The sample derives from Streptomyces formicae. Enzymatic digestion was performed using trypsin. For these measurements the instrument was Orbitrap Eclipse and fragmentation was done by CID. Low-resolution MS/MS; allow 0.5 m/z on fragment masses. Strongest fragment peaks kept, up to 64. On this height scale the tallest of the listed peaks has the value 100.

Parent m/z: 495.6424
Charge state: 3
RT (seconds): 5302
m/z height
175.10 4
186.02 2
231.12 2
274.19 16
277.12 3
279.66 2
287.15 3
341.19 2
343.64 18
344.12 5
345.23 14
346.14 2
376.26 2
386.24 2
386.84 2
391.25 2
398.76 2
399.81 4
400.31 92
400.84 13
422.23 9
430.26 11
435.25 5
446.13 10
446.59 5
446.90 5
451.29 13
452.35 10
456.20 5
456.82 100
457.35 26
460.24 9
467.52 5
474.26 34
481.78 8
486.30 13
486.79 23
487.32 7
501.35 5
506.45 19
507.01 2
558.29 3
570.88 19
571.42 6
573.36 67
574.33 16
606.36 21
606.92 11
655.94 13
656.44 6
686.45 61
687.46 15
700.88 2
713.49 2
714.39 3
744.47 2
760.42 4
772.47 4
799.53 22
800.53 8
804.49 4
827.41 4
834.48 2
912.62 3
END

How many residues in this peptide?
The peptide has 11 residues.

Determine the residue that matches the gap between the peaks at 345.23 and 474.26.
The gap is 129.03, which matches glutamate (E), residue mass 129.04.

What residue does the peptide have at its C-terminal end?
R = arginine.

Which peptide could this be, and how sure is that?
[TMTpro]-PVGQLLVEAVR (99%)

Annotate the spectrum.
  175.10 y1
  274.19 y2
  345.23 y3
  474.26 y4
  573.36 y5
  287.15 y5(2+)
  501.35 b2
  558.29 b3
  912.62 b6
  456.82 b6(2+)
  506.45 b7(2+)
  570.88 b8(2+)
  606.36 b9(2+)
  655.94 b10(2+)
  343.64 y6(2+) or b4(2+)
  400.31 y7(2+) or b5(2+)
  686.45 y6 or b4
  799.53 y7 or b5
  574.33 y5+i

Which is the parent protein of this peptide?
Iron utilization protein (KY5_1423, A0A291Q3Y7), residues 196 to 206.

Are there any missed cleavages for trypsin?
No site was missed.

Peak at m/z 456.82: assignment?
Peak m/z 456.82 -> b6(2+): the first 6 residues (PVGQLL), charge 2+.

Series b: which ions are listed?
b2, b3, b6, b7, b8, b9 and b10.